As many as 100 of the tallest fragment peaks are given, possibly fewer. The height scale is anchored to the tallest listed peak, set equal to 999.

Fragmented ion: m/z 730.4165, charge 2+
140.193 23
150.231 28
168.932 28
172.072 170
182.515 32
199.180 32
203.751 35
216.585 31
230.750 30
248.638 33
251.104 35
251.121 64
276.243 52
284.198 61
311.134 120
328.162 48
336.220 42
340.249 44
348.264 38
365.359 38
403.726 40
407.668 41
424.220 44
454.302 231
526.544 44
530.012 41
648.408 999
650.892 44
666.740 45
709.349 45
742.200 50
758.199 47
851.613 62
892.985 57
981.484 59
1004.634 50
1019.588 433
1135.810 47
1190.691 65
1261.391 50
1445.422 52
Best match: GNVGIGGSAVPPPPIK - 90%
PTMs: none; Chemical formula: C66H110N18O19; Calculated mass: 1458.8195 Da; Precursor error: -0.7 ppm; Backbone bonds with an ion: 5 of 15; Protein match: YTH domain-containing family protein 3 (Ythdf3, Q8BYK6); Organism: Mus musculus; Neutral mass: 1458.818 Da; Order not fixed by the main ion series: G1-N2, V3-G4, G6-V10, P13-K16
Peak assignments: 172.072 -> b2 | 311.134 -> b4-NH3 | 328.162 -> b4 | 424.220 -> b5-NH3 | 454.302 -> y4 | 648.408 -> y6 | 1019.588 -> y11

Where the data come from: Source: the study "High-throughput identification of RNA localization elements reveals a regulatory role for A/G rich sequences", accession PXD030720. The biological source of the sample is Mus musculus. The sample was digested using trypsin. Note that the instrument was Q Exactive HF. Fragment m/z values are singly charged equivalents where a charge could be assigned, and as recorded otherwise.